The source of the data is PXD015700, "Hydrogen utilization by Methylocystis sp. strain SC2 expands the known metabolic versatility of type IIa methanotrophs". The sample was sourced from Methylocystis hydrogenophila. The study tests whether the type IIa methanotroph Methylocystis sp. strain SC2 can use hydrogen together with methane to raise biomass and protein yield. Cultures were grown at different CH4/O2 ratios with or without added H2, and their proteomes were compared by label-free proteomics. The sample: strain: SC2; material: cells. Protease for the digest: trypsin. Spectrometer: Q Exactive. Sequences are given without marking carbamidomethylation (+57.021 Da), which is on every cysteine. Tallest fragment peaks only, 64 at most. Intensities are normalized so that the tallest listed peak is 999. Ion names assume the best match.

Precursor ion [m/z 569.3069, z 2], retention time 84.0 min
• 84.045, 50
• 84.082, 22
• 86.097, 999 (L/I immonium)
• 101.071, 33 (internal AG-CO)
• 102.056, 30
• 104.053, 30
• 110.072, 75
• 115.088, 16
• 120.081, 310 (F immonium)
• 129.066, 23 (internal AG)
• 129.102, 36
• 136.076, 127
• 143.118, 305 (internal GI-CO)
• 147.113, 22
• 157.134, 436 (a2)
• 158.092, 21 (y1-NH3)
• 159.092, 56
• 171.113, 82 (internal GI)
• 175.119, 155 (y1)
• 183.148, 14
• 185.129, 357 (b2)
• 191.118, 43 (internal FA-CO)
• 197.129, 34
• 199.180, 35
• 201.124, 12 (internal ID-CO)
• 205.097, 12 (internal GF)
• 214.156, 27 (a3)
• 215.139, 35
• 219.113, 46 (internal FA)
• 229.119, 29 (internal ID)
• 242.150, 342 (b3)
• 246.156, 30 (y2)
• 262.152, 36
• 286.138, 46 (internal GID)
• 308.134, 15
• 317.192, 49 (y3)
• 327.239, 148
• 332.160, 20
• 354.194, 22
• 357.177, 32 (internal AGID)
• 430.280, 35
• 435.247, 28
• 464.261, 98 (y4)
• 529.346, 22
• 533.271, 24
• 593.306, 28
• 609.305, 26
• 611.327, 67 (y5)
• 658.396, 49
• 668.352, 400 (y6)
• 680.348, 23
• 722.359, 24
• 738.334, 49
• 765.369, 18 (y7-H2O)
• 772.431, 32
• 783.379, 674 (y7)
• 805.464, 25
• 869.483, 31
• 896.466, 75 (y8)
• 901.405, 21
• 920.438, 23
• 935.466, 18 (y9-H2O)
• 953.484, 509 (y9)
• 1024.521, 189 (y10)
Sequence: LAGIDGFFAAR
Confidence in the match: 0.99
PTMs: none
Elemental formula: C53H80N14O14
Theoretical neutral mass: 1136.5978 Da
Precursor mass error: +1.2 ppm
Intensity explained: 81%
Bonds covered: 10 of 10
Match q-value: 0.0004